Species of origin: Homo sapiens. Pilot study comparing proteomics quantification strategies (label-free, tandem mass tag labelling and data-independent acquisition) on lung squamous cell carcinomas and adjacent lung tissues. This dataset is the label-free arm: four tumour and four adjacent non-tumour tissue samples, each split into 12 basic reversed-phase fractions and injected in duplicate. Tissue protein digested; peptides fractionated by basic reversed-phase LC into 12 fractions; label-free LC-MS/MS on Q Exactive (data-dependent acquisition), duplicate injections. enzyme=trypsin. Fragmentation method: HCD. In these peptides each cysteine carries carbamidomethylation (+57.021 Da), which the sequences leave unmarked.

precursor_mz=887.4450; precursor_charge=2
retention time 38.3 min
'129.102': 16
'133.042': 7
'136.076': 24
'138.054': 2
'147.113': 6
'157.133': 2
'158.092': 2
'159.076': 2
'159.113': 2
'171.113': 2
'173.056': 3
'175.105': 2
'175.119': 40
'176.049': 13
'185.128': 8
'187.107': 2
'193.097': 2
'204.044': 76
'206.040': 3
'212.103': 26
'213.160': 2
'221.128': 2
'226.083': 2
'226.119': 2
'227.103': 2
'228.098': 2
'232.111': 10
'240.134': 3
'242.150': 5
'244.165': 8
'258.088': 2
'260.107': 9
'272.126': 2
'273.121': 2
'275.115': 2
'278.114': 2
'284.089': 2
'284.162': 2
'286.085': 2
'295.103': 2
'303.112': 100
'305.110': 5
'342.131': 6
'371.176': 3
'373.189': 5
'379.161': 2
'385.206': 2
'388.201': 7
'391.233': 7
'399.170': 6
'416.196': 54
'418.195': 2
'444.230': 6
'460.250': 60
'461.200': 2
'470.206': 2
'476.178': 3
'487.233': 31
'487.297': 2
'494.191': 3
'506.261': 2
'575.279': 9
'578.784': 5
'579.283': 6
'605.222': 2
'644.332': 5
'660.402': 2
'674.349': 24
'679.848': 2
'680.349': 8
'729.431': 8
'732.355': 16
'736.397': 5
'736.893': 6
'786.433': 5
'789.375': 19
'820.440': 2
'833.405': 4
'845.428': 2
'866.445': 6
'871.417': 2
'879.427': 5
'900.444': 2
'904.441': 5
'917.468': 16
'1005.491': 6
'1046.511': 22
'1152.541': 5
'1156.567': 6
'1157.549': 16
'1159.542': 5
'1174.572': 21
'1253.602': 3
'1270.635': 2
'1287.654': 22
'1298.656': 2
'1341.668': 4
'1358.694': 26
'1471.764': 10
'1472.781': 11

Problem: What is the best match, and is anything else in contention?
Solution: (+43.01)-CVIALQEKDVDGLDR
How sure: 0.99

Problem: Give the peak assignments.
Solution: 175.119: y1 | 460.250: y4 | 575.279: y5 | 674.349: y6 | 789.375: y7 | 917.468: y8 | 1046.511: y9 | 1174.572: y10 | 1287.654: y11 | 644.332: y11²⁺ | 1358.694: y12 | 679.848: y12²⁺ | 1471.764: y13 | 736.397: y13²⁺ | 204.044: b1 | 303.112: b2 | 416.196: b3 | 487.233: b4 | 158.092: y1-NH3 | 273.121: y2-NH3 | 900.444: y8-NH3 | 1156.567: y10-H2O | 1157.549: y10-NH3 | 578.784: y10-H2O²⁺ | 1270.635: y11-NH3 | 1341.668: y12-NH3 | 176.049: a1 | 275.115: a2 | 388.201: a3 | 157.133: int(IA-CO) | 171.113: int(GL) | 173.056: int(DG) | 185.128: int(IA) | 213.160: int(VI) | 242.150: int(LQ) | 272.126: int(VDG) | 385.206: int(VDGL) | 133.042: immonium C(cam) | 579.283: y10-H2O²⁺+i | 736.893: y13²⁺+i

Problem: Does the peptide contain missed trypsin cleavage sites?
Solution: 1 missed: after K8.

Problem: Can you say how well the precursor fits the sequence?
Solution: Against the calculated m/z of 887.4436, the error is +1.5 ppm.

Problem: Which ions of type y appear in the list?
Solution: y1, y4, y5, y6, y7, y8, y9, y10, y11, y12 and y13.

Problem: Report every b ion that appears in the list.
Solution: b1, b2, b3 and b4.